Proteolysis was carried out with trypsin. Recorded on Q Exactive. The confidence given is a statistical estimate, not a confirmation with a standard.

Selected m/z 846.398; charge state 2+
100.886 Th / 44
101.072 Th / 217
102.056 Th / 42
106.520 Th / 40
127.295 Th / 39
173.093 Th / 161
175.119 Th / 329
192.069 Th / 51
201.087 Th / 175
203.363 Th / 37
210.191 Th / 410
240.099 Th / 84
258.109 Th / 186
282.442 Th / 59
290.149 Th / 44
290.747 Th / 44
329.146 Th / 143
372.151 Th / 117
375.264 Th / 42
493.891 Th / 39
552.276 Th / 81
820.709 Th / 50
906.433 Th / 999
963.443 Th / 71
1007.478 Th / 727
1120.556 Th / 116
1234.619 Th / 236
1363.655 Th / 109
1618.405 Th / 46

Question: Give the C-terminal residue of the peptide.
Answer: Arginine [R].

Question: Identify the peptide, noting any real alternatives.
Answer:
1. AEQENITPQEYVDR 99%

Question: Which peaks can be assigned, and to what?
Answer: imm. Q (101.072), imm. E (102.056), a2+ (173.093), y1+ (175.119), b2+ (201.087), int EQ-H2O (240.099), int EQ (258.109), y2+ (290.149), b3+ (329.146), int QEN (372.151), y4+ (552.276), y7+ (906.433), y8+ (1007.478), y9+ (1120.556), y10+ (1234.619), y11+ (1363.655)